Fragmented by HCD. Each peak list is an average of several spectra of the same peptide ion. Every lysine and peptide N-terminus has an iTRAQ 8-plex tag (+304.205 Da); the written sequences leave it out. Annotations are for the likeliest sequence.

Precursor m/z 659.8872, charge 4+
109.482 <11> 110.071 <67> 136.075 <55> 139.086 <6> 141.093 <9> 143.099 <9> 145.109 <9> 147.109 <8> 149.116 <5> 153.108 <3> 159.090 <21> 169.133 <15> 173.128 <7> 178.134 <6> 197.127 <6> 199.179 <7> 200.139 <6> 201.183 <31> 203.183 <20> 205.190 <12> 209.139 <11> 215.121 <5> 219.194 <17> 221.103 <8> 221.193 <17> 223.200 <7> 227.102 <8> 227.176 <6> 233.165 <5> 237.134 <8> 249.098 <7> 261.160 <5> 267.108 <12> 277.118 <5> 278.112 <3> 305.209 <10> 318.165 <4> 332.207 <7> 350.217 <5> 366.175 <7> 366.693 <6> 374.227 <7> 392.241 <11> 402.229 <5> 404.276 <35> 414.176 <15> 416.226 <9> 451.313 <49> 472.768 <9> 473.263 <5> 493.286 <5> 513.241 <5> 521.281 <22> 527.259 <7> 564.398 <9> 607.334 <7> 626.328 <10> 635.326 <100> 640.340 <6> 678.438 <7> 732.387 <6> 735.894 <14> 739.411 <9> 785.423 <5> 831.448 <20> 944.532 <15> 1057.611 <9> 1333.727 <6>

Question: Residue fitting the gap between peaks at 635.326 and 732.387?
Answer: A residue mass of 97.053, that of proline (P), matches the observed gap of 97.061.

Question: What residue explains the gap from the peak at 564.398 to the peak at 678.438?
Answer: With a residue mass of 114.043, asparagine (N) matches the gap of 114.040.

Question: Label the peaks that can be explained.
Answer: 451.31 = y1, 564.40 = y2, 678.44 = y3, 392.24 = b1, 521.28 = b2, 635.33 = b3, 732.39 = b4, 831.45 = b5, 944.53 = b6, 1057.61 = b7, 1333.73 = b9, 735.89 = b10^2+, 785.42 = b11^2+, 493.29 = a2, 607.33 = a3, 169.13 = int PV-CO, 197.13 = int PV, 199.18 = int IL-CO, 209.14 = int HV-CO, 227.18 = int IL, 233.17 = int LF-CO, 237.13 = int HV, 249.10 = int EH-H2O, 261.16 = int LF, 267.11 = int EH, 277.12 = int FE, 278.11 = int YN, 350.22 = int HVL, 366.18 = int EHV, 414.18 = int FEH, 513.24 = int FEHV, 527.26 = int LFEH, 110.07 = imm(H), 136.08 = imm(Y), 305.21 = intact tag

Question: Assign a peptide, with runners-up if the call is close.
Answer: SENPVILFEHVLLYNLK
Chance of being right: 99%
Next best: nothing close

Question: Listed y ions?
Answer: y1, y2 and y3.

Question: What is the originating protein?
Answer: Pyruvate dehydrogenase E1 component subunit beta-2, chloroplastic (PDH-E1 BETA, Q9C6Z3), residues 246 to 262 (not unique: other genes encoding it, 1).

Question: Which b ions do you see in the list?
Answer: b1, b2, b3, b4, b5, b6, b7, b9, b10 and b11.

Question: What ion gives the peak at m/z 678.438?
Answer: What appears at m/z 678.438 is y3, namely the last 3 residues (NLK), charge 1+.